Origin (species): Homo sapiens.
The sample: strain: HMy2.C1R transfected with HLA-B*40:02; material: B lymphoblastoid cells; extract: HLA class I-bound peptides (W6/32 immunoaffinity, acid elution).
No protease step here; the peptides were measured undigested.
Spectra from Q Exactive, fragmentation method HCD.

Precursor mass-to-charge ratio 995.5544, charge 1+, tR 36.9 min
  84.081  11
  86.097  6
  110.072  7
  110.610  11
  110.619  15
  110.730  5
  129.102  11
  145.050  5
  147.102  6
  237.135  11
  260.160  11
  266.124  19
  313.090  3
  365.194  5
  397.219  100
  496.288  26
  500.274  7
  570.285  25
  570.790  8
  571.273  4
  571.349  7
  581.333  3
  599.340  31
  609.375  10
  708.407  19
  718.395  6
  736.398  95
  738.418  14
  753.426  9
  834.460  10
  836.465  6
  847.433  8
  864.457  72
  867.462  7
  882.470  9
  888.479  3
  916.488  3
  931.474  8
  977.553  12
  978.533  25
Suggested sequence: KEEIVHQL
Probability correct: 0.99
Modified residues: none
Elemental formula: C44H74N12O14
Monoisotopic mass: 994.5447 Da
Matched intensity: 79%
Bonds covered: 7 of 7
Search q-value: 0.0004
Protein: Adenylate kinase isoenzyme 6 (AK6, Q9Y3D8)
Precursor neutral mass: 994.547 Da
Fragment annotation:
ion	m/z
imm K-NH3	84.081
imm L/I	86.097
imm H	110.072
internal-VH	237.135
y2	260.160
internal-HQ	266.124
internal-VHQ	365.194
y3	397.219
y4	496.288
b4	500.274
a5	571.349
b5-H2O	581.333
b5	599.340
y5	609.375
a6	708.407
b6-H2O	718.395
b6	736.398
y6	738.418
a7	836.465
b7-NH3	847.433
b7	864.457
y7	867.462
precursor-H2O	977.553
precursor-NH3	978.533